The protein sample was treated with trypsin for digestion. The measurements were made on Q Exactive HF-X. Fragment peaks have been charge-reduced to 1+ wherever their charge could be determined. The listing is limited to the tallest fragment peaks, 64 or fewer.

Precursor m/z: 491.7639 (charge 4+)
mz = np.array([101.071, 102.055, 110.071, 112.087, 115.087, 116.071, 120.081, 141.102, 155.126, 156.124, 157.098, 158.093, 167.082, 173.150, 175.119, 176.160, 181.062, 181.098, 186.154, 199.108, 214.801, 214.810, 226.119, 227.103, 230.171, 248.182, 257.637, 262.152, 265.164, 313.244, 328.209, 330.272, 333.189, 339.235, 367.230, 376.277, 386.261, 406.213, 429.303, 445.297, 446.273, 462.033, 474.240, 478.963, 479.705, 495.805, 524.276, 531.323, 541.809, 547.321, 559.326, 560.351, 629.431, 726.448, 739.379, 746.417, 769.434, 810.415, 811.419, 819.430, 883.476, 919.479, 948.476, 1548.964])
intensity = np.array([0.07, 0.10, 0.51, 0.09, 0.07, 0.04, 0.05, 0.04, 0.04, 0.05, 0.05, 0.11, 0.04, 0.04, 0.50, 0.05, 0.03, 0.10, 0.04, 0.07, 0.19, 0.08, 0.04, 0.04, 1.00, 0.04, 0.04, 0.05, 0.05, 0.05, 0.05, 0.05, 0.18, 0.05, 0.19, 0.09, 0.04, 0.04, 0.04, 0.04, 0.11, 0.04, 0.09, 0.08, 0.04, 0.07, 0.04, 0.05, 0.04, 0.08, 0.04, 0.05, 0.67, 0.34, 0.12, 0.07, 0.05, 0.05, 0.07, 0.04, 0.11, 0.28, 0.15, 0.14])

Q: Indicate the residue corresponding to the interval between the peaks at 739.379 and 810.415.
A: The peaks are 71.036 apart, matching alanine (A) with residue mass 71.037.

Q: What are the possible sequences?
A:
  (+229.16)-HM(+15.99)PGAAHVVGSQTLASR (high)

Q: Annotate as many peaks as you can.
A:
immonium Q	101.071
immonium H	110.071
immonium R-NH3	112.087
y1-NH3	158.093
y1	175.119
internal-PGA	226.119
tag ion	230.171
b2 2+	257.637
y2	262.152
y3	333.189
a1	339.235
b1	367.230
y4	446.273
b7 2+	474.240
y5	547.321
b5	739.379
b6-CH4SO	746.417
b6	810.415
y8	819.430
b7-CH4SO	883.476

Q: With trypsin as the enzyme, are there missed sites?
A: None present.

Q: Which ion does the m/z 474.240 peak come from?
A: It is b7 2+ at m/z 474.240: the first 7 residues (HMPGAAH), charge 2+.